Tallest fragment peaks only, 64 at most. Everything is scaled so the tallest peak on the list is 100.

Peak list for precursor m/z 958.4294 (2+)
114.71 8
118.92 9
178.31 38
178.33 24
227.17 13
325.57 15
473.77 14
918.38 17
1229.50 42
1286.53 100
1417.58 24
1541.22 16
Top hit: ILSANMGPVDC(+125.05)GVDDER (probable)
Share of listed intensity explained: 61%
Bonds covered: 5 of 16
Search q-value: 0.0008
Order not shown by the fragments: S3-N5, P8-D10, C11-R17
Labelled peaks: 1286.53 [y11], 1229.50 [y10], 1417.58 [y12], 918.38 [y7], 227.17 [b2]

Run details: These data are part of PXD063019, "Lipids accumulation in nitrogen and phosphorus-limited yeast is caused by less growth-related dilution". Organisms in this study: Yarrowia lipolytica and Rhodotorula toruloides. Experimental condition: strain: IFO0880; material: cells; method: label-free data-dependent acquisition, Orbitrap Fusion Lumos. Digestion of the proteins employed trypsin. Which fragmentation method? HCD.